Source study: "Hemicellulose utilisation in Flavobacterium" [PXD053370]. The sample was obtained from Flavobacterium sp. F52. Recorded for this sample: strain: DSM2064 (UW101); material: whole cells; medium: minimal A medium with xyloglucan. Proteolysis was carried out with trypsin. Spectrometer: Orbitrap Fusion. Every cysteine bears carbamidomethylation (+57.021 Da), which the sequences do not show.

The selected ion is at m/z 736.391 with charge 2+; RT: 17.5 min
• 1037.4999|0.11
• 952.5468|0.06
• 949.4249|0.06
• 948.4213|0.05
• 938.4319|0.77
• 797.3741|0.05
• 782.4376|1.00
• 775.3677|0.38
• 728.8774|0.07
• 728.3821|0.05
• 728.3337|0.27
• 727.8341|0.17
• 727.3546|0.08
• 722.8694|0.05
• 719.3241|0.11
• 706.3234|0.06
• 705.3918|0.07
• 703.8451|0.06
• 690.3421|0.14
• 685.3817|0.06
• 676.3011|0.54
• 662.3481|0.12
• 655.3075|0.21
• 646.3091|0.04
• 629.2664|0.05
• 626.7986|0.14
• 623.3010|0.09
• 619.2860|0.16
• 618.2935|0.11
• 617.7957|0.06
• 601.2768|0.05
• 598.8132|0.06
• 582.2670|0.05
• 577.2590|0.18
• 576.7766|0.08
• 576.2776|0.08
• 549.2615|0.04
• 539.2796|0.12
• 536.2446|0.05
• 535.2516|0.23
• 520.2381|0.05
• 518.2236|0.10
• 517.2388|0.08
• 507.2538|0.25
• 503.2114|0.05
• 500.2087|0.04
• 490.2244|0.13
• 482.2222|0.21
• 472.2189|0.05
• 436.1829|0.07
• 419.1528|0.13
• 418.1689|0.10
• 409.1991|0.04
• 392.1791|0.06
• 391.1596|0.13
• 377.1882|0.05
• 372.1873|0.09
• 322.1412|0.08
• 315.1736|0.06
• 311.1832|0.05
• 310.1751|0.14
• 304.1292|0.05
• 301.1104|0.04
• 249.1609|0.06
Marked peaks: 249.1609 = a(2) | 301.1104 = internal-DQG | 392.1791 = b(3) | 503.2114 = b(4)-NH3 | 520.2381 = b(4) | 539.2796 = internal-PPTDK | 549.2615 = a(5) | 577.2590 = b(5) | 662.3481 = a(6) | 685.3817 = y(6) | 690.3421 = b(6) | 782.4376 = y(7) | 952.5468 = y(9)
Interpretation: YIDQGIPPTDKPK (fairly confident)
PTMs: none; Share of listed intensity explained: 24%; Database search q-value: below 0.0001; Observed mass: 1470.767 Da
Probably co-isolated: YGTNVYVGHGDYK/2 at m/z 736.84, with 310.1751 = y(2) | 322.1412 = b(3) | 436.1829 = b(4) | 482.2222 = y(4) | 535.2516 = b(5) | 676.3011 = y(6) | 775.3677 = y(7) | 797.3741 = b(7) | 938.4319 = y(8) | 1037.4999 = y(9)